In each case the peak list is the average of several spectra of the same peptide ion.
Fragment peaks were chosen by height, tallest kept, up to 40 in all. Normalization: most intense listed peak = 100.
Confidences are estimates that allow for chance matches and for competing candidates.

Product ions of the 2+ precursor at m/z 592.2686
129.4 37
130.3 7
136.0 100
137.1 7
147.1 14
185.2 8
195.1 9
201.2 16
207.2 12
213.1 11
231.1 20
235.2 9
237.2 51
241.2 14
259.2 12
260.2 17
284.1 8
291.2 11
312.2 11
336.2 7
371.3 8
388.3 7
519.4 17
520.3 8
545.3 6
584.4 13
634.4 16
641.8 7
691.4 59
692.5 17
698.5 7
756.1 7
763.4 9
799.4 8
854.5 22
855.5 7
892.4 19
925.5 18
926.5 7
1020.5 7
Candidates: {"EEAYGDMQLK": "high, 99%"}
Mods: none
Elemental formula: C50H78N12O19S
Theoretical neutral mass: 1182.5227 Da
Intensity explained: 57%
Backbone bonds with an ion: 8 of 9
Fragment assignments: 147.1 (y1+), 260.2 (y2+), 388.3 (y3+), 519.4 (y4+), 634.4 (y5+), 691.4 (y6+), 854.5 (y7+), 925.5 (y8+), 259.2 (b2+), 371.3 (y3-NH3+), 241.2 (b2-H2O+), 312.2 (b3-H2O+), 1020.5 (b9-NH3+), 231.1 (a2+), 136.0 (Y immonium), 692.5 (y6+ isotope), 855.5 (y7+ isotope), 926.5 (y8+ isotope)

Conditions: Sampled organism(s): Zea mays. Fragmentation: HCD. Low-resolution MS/MS; allow 0.5 m/z on fragment masses.